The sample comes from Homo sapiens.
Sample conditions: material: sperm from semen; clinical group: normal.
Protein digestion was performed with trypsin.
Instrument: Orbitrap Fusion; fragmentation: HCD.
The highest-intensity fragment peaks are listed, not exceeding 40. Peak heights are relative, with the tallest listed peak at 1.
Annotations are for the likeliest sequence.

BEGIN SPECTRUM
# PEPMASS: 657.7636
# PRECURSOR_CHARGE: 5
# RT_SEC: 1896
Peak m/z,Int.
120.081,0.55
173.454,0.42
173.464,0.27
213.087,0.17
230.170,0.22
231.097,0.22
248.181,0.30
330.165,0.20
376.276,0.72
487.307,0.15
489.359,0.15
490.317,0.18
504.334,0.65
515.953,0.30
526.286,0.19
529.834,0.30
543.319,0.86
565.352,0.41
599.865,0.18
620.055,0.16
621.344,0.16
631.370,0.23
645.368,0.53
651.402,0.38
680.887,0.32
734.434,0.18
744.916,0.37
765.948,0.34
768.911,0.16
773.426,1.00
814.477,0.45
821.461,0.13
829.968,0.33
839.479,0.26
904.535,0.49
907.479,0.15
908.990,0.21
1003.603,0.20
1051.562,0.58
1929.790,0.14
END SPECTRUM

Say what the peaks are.
m/z 376.28: y1
m/z 504.33: y2
m/z 651.40: y3
m/z 839.48: y5
m/z 1051.56: y7
m/z 526.29: y7²⁺
m/z 529.83: b6²⁺
m/z 565.35: b7²⁺
m/z 645.37: b8²⁺
m/z 680.89: b9²⁺
m/z 744.92: b10²⁺
m/z 773.43: b11²⁺
m/z 829.97: b12²⁺
m/z 487.31: y2-NH3
m/z 734.43: y4-H2O
m/z 213.09: internal-PD
m/z 231.10: internal-TE
m/z 330.17: internal-VTE
m/z 120.08: imm F
m/z 230.17: whole tag

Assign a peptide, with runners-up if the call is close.
(+229.16)-K(+229.16)LTAGEAC(+57.02)AQGLVTEVFPDSTFQK(+229.16)
Probability correct: 0.99
Close rivals: n/a

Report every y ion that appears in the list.
y1, y2, y3, y5 and y7.